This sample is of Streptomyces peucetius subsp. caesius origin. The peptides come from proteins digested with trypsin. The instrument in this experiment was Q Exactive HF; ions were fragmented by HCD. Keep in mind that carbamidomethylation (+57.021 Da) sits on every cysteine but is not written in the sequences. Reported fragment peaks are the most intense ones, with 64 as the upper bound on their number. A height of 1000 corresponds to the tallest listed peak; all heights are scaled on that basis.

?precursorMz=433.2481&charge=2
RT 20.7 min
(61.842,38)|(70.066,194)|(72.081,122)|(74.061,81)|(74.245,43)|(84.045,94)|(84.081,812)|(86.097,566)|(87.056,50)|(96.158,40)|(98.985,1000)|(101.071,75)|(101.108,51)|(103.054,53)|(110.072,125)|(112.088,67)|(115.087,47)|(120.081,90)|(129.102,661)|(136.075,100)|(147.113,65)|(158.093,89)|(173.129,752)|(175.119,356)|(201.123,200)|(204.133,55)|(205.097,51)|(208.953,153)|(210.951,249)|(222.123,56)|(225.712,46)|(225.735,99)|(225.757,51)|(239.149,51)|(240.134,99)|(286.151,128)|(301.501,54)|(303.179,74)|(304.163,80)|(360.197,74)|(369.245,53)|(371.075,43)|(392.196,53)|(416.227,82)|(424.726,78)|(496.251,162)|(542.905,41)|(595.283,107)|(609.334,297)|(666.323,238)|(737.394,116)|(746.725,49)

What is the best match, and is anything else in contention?
KQLSSFR (confidence 98%)

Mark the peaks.
84.045 = Q-NH3 immonium, 84.081 = K-NH3 immonium, 86.097 = L/I immonium, 101.071 = Q immonium, 101.108 = a1, 112.088 = R-NH3 immonium, 120.081 = F immonium, 158.093 = y1-NH3, 175.119 = y1, 239.149 = b2-H2O, 240.134 = b2-NH3, 360.197 = y6-H2O++, 392.196 = y3-NH3, 496.251 = y4, 609.334 = y5, 737.394 = y6

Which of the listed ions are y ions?
y1, y4, y5 and y6.

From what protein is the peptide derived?
Amino acid ABC transporter permease (OGH68_24615, A0ABY6IBF1), residues 310 to 316.

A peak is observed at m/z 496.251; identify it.
m/z 496.251 is y4: the last 4 residues (SSFR), charge 1+.

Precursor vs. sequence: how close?
The error is -0.1 ppm, given a calculated m/z of 433.2482.